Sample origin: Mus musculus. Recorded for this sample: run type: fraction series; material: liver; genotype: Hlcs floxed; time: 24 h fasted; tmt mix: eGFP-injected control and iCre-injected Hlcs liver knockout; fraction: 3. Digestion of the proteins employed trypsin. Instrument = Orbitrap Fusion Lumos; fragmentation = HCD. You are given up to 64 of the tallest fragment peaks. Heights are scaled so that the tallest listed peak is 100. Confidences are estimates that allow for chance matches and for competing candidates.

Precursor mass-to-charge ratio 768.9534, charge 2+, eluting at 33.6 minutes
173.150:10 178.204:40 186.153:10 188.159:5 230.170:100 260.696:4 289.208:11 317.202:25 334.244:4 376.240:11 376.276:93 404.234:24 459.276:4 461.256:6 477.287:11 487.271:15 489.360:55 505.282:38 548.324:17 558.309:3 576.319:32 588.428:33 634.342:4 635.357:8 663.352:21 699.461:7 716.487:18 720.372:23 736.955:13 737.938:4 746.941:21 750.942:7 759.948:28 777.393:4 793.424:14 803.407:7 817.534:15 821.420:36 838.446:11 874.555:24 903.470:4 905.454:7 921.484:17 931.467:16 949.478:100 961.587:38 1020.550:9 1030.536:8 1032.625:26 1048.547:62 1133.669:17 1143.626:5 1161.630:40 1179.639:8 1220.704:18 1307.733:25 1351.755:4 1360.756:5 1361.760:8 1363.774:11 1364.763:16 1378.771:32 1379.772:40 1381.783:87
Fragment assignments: 376.276 is y1, 489.360 is y2, 588.428 is y3, 716.487 is y4, 817.534 is y5, 874.555 is y6, 961.587 is y7, 1032.625 is y8, 1133.669 is y9, 1220.704 is y10, 317.202 is b1, 404.234 is b2, 505.282 is b3, 576.319 is b4, 663.352 is b5, 720.372 is b6, 821.420 is b7, 949.478 is b8, 1048.547 is b9, 1161.630 is b10, 699.461 is y4-NH3, 487.271 is b3-H2O, 558.309 is b4-H2O, 803.407 is b7-H2O, 931.467 is b8-H2O, 1030.536 is b9-H2O, 1143.626 is b10-H2O, 289.208 is a1, 376.240 is a2, 477.287 is a3, 548.324 is a4, 635.357 is a5, 793.424 is a7, 921.484 is a8, 1020.550 is a9, 759.948 is precursor-H2O^2, 230.170 is cleaved tag
Interpretation: [TMT6plex]-SSTASGTQVLK[TMT6plex]
ID confidence: 99%
Elemental formula: C60[13C]8H119N15[15N]2O22 | Calculated monoisotopic mass: 1535.8925 Da | Matched intensity: 72% | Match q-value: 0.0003 | Source protein: Integrin alpha-5 (Itga5, P11688) | Order not shown by the fragments: none